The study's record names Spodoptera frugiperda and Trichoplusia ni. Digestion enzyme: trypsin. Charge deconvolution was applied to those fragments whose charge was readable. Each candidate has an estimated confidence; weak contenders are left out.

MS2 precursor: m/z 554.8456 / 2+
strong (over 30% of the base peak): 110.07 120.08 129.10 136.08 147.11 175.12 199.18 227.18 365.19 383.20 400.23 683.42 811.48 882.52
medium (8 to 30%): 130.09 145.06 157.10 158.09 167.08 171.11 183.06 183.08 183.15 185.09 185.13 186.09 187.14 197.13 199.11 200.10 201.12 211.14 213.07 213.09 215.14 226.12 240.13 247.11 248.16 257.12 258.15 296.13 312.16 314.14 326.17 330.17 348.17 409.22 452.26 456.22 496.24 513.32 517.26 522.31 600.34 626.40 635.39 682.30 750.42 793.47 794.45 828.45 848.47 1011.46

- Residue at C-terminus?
  The residue is arginine (R).

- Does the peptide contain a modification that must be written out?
  None to report.

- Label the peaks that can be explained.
    199.18 a2
  882.52 y8
  683.42 y6
  400.23 y3
  227.18 b2
  175.12 y1
  811.48 y7
  383.20 y3-NH3
  513.32 y4
  626.40 y5
  794.45 y7-NH3
  158.09 y1-NH3
  257.12 AQG internal

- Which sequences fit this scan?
  LLAQGLLPQR - very strong, 99%

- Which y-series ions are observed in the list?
  y1, y3, y4, y5, y6, y7 and y8.

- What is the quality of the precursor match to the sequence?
  Theoretical m/z = 554.8455, thus error = +0.2 ppm.

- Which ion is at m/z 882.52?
  The signal at m/z 882.52 corresponds to y8, namely the last 8 residues (AQGLLPQR), charge 1+.

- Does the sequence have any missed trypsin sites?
  It has none.